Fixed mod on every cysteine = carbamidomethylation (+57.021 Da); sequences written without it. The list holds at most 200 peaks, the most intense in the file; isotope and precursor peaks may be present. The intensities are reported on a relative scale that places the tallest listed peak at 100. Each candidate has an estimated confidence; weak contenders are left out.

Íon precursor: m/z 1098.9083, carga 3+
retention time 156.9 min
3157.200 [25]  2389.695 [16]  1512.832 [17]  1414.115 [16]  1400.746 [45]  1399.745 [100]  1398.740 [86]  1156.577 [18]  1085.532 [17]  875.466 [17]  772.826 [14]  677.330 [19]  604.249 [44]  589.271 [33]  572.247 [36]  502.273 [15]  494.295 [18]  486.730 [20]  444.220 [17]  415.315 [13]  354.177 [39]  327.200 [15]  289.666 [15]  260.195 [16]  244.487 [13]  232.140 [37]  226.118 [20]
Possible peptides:
1) QFQNAPSQALAQSVLAELPQQVASFFSLFK - toss-up
Fragment matches: internal-PQQ at 354.18, y4 at 494.30, b5-NH3 at 572.25, b5 at 589.27, y7 at 875.47, b10 at 1085.53, b11 at 1156.58, y12 at 1398.74, y12 isotope at 1399.75, y12 2nd isotope at 1400.75

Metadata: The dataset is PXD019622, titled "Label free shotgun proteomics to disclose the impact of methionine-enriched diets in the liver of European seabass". Sample organism: Dicentrarchus labrax. Proteolysis: trypsin. Spectra were acquired on Q Exactive.